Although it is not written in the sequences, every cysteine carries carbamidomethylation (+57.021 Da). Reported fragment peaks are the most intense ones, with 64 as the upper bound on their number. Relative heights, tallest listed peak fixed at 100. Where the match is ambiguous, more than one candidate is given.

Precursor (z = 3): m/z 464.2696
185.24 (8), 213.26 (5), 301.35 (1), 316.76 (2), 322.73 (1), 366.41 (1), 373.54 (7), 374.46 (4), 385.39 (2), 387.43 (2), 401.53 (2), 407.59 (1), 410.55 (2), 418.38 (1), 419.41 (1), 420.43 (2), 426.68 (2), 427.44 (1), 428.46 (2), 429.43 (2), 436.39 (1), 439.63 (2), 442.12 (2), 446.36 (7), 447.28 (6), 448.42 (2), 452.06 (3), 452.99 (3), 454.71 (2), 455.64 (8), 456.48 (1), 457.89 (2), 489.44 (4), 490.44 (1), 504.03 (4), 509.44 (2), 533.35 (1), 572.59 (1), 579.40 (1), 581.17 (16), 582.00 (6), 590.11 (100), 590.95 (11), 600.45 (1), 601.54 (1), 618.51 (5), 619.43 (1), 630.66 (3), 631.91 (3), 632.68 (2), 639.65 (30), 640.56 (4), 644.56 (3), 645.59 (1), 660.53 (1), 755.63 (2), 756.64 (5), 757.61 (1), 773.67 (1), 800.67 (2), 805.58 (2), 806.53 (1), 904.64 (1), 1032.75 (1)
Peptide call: IPYDAKTIQTIK (70%)
Measured neutral mass: 1389.787 Da
Assignments: 509.44 is y9²⁺ | 630.66 is y11-H2O²⁺ | 639.65 is y11²⁺

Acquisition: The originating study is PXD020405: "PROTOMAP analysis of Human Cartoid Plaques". Source organism: Homo sapiens. Experimental condition: material: carotid atherosclerotic plaque tissue; clinical group: carotid atherosclerosis; method: SDS-PAGE in-gel tryptic digest, label-free LC-MS/MS; fraction: gel band 10. Enzymatic digestion was performed using trypsin. Fragmentation method: CID. Low-resolution MS/MS; allow 0.5 m/z on fragment masses.